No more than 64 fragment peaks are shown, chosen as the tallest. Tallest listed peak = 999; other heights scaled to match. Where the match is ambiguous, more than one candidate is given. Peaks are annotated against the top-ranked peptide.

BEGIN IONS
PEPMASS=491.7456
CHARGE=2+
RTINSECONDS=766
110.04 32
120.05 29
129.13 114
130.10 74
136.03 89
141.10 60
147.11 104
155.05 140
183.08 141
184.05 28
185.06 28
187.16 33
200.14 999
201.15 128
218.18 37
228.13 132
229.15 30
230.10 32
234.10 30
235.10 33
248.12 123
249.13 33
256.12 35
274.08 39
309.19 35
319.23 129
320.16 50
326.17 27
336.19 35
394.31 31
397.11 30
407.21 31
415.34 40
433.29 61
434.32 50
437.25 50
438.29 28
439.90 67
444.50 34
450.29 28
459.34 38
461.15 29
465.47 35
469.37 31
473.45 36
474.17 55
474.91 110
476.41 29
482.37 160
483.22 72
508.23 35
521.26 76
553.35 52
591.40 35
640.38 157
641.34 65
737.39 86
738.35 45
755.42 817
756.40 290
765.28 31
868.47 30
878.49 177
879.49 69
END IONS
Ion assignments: 147.11: y(1) +K, 248.12: y(2) +T, 319.23: y(3) +A, 482.37: y(4) +Y, 553.35: y(5) +A, 640.38: y(6) +S, 755.42: y(7) +D, 868.47: y(8) +I, 228.13: b(2) +NI, 129.13: y(1)-H2O, 737.39: y(7)-H2O, 326.17: b(3)-NH3, 200.14: a(2), 136.03: immonium Y, 641.34: y(6) M+1, 756.40: y(7) M+1
Interpretation: NIDSAYATK
Match probability: 99%
Modifications: none
Formula: C42H67N11O16
Precursor error: -0.1 ppm
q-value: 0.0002
Protein match: Glucanase (Ccel_0737, B8I7V9)
Protein's organism: Ruminiclostridium cellulolyticum
Observed mass: 981.477 Da
Stretches of unproven order: none

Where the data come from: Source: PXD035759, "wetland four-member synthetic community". Cell pellets lysed in SDS/DTT buffer at 60 °C, TCA/acetone precipitation, filter-aided sample preparation with Trypsin/LysC digestion; 2D-LC-MS/MS, label-free, on an Orbitrap instrument. Proteolytic enzyme: trypsin. The fragmentation method was HCD, and the measurements were made on LTQ Orbitrap Elite. Expect fragment mass errors of up to 0.5 m/z.